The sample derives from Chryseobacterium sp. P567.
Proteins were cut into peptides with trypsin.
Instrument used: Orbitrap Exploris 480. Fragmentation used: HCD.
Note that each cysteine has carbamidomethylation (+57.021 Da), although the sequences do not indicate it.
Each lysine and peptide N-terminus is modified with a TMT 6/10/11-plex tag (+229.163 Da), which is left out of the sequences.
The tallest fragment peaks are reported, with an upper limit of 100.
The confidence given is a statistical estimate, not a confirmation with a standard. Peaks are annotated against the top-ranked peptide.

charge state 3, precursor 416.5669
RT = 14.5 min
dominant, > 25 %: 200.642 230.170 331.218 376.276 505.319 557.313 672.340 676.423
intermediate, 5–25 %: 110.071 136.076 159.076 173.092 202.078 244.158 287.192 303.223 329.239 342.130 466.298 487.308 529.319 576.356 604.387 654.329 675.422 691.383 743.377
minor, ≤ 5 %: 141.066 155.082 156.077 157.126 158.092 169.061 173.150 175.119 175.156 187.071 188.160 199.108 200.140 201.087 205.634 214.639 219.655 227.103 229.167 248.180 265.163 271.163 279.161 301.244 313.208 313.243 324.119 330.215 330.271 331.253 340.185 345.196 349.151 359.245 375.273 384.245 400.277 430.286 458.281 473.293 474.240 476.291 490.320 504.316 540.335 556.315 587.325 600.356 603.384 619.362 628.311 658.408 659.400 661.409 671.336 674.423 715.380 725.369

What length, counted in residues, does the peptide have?
Its length is 7 residues.

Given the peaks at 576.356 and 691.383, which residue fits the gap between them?
The match is aspartate (D): gap 115.027, residue mass 115.027.

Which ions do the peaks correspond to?
| m/z | ion |
|---|---|
| 376.276 | y1 +K |
| 505.319 | y2 +E |
| 576.356 | y3 +A |
| 691.383 | y4 +D |
| 331.218 | b1 +T |
| 557.313 | b3 +PE |
| 672.340 | b4 +D |
| 743.377 | b5 +A |
| 359.245 | y1-NH3 |
| 487.308 | y2-H2O |
| 244.158 | y2-H2O++ |
| 654.329 | b4-H2O |
| 725.369 | b5-H2O |
| 303.223 | a1 |
| 400.277 | a2 |
| 529.319 | a3 |
| 715.380 | a5 |
| 159.076 | int. DA-CO |
| 173.092 | int. AE-CO |
| 187.071 | int. DA |
| 199.108 | int. PE-CO |
| 201.087 | int. AE |
| 227.103 | int. PE |
| 324.119 | int. PED-H2O |
| 342.130 | int. PED |
| 230.170 | tag ion |

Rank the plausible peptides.
TPEDAEK
Confidence: almost certain, 98%

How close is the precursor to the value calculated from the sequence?
Calc. m/z 416.5676, error -1.8 ppm.

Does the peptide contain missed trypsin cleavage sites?
Missed sites: 0.